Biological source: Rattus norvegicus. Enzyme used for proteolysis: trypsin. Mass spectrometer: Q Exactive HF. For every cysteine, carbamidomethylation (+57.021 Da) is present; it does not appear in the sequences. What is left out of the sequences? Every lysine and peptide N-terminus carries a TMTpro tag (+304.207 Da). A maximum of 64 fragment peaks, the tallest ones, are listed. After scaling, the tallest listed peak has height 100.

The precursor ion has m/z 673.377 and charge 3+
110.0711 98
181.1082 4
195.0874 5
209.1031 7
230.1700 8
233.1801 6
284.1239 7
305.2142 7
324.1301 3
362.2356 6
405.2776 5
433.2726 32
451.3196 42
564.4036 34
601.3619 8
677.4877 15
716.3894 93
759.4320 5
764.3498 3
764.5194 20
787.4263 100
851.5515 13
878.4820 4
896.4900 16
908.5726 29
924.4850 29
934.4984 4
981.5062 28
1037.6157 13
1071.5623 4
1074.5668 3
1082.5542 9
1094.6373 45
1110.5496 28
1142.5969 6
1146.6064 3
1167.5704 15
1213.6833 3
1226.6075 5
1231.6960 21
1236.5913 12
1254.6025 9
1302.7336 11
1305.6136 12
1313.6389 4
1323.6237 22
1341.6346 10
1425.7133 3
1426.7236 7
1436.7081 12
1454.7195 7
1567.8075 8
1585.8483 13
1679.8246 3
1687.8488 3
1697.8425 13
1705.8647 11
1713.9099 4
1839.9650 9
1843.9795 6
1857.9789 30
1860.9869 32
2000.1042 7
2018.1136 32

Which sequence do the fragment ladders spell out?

With a charge of 3+, the precursor at m/z 673.377 amounts to 2017.109 Da as a neutral molecule.

Reading the y ions from the C-terminus, with water plus a proton (19.018) as the start:
y1 451.3196: +432.3018 = K(+304.21)
y2 564.4036: +113.0840 = L/I
y3 677.4877: +113.0841 = L/I
y4 764.5194: +87.0317 = S
y5 851.5515: +87.0321 = S
y6 908.5726: +57.0211 = G
y7 1037.6157: +129.0431 = E
y8 1094.6373: +57.0216 = G
y9 1231.6960: +137.0587 = H
y10 1302.7336: +71.0376 = A
y ion 1585.8483: +283.1147 = maybe P + W; order not shown
Taking the last y ion from MH+ leaves 432.27 = maybe Q, or A + G, after taking off the terminal +304.21; order not shown

b ladder from the N-terminus, baseline proton = 1.007:
b1 362.2356: +361.2283 = G with the terminal +304.21
b2 433.2726: +71.0370 = A
b4 601.3619: +168.0893 = maybe A + P; order not shown
b5 716.3894: +115.0275 = D
b6 787.4263: +71.0369 = A
b7 924.4850: +137.0587 = H
b8 981.5062: +57.0212 = G
b9 1110.5496: +129.0434 = E
b10 1167.5704: +57.0208 = G
b11 1254.6025: +87.0321 = S
b12 1341.6346: +87.0321 = S
b13 1454.7195: +113.0849 = L/I
b14 1567.8075: +113.0880 = L/I
MH+ - H2O - last b ion: 432.30 = K(+304.21)

These singly charged ions give only part of the sequence: GA[gap 168.0893]DAHGEGSSLLK. Each L may be isoleucine.

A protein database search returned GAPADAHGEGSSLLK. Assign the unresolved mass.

PA accounts for the 168.0893 gap (calc. 168.090).
The whole peptide comes to 2017.109 Da, against 2017.109 measured.

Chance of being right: 99%
Peaks accounted for:
| m/z | ion |
|---|---|
| 110.0711 | imm(H) |
| 181.1082 | int. AH-CO |
| 195.0874 | int. HG |
| 209.1031 | int. AH |
| 284.1239 | int. PAD |
| 305.2142 | whole tag |
| 324.1301 | int. DAH |
| 362.2356 | b1 |
| 405.2776 | a2 |
| 433.2726 | b2 |
| 451.3196 | y1 |
| 564.4036 | y2 |
| 601.3619 | b4 |
| 677.4877 | y3 |
| 716.3894 | b5 |
| 759.4320 | a6 |
| 764.5194 | y4 |
| 787.4263 | b6 |
| 851.5515 | y5 |
| 896.4900 | a7 |
| 908.5726 | y6 |
| 924.4850 | b7 |
| 981.5062 | b8 |
| 1037.6157 | y7 |
| 1082.5542 | a9 |
| 1094.6373 | y8 |
| 1110.5496 | b9 |
| 1167.5704 | b10 |
| 1213.6833 | y9-H2O |
| 1226.6075 | a11 |
| 1231.6960 | y9 |
| 1236.5913 | b11-H2O |
| 1254.6025 | b11 |
| 1302.7336 | y10 |
| 1313.6389 | a12 |
| 1323.6237 | b12-H2O |
| 1341.6346 | b12 |
| 1426.7236 | a13 |
| 1436.7081 | b13-H2O |
| 1454.7195 | b13 |
| 1567.8075 | b14 |
| 1585.8483 | y13 |
| 2018.1136 | precursor |